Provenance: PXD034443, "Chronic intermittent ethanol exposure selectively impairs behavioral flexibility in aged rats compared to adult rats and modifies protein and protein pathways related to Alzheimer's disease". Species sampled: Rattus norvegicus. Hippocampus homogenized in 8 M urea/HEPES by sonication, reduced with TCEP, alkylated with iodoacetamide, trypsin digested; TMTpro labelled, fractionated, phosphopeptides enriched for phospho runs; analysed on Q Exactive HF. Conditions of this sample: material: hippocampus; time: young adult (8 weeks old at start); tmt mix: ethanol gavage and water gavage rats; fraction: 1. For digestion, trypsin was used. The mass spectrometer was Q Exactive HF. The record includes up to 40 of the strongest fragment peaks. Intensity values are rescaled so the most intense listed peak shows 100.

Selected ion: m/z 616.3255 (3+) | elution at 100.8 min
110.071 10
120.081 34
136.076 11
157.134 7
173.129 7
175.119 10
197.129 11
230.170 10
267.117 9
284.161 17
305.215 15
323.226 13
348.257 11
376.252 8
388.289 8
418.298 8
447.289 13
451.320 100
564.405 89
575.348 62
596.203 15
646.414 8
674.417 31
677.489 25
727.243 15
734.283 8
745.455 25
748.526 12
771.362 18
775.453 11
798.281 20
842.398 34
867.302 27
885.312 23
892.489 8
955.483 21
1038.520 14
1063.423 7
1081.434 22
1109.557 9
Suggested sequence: (+304.21)-AAQVAM(+15.99)IANFMGFR
Probability correct: 0.99
Mods: a TMTpro tag on the N-terminus and oxidation on M6
Cleavages seen: 9 of 13
Protein: Angiotensinogen (Agt, P01015)
Organism: Rattus norvegicus
Observed mass: 1845.955 Da
Residues the ladder does not order: N9-F13
Matched peaks: 175.119 y1, 771.362 y6, 842.398 y7, 955.483 y8, 376.252 b1, 447.289 b2, 575.348 b3, 674.417 b4, 745.455 b5, 892.489 b6, 1038.520 y9-CH4SO, 1109.557 y10-CH4SO, 348.257 a1, 120.081 F immonium, 305.215 tag ion